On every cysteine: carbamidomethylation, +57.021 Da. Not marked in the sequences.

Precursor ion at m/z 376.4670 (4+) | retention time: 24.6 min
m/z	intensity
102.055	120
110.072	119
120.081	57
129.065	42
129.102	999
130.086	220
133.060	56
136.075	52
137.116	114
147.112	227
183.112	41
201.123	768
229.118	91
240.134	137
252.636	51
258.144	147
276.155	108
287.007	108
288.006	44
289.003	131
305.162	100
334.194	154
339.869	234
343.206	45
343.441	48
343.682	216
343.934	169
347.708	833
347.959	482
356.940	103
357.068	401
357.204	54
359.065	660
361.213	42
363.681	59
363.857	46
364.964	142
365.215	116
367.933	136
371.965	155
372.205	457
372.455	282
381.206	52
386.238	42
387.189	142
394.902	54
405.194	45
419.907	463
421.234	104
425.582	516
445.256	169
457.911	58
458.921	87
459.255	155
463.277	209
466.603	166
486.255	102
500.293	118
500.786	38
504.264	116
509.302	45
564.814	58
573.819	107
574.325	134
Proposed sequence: DLKEKKEKVEEK
Chance of being right: 0.99
Lower-ranked matches: none
Modifications: none
Molecular formula: C65H115N17O23
Explained intensity: 61%
Cleavages seen: 10 of 11
Source protein: Parathymosin (PTMS, P20962)
Location: 16-27
Protein's organism: Homo sapiens
Stretches of unproven order: E7-K8
Labelled peaks:
  102.055 immonium E
  129.102 y1-H2O
  130.086 y1-NH3
  147.112 y1
  201.123 a2
  229.118 b2
  252.636 y4^2
  258.144 y2-H2O
  276.155 y2
  339.869 y8^3
  347.708 y11^4
  347.959 y11^4+i
  371.965 p-H2O^4
  372.205 p-NH3^4
  372.455 p-NH3^4+i
  381.206 y6^2
  386.238 internal KEK
  387.189 y3-H2O
  405.194 y3
  425.582 y10^3
  445.256 y7^2
  463.277 y11^3
  486.255 b4
  500.293 b8^2
  500.786 y8-NH3^2
  504.264 y4
  509.302 y8^2
  564.814 y9-H2O^2
  573.819 y9^2
  574.325 y9^2+i

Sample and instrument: Sampled organism(s): Homo sapiens. The sample: material: prostate tissue (FFPE radical prostatectomy); extract: whole cell protein extract, SAX fractionated; method: Super-SILAC spike-in reference, Q Exactive. Protein cleavage by trypsin. Fragmentation was done with HCD.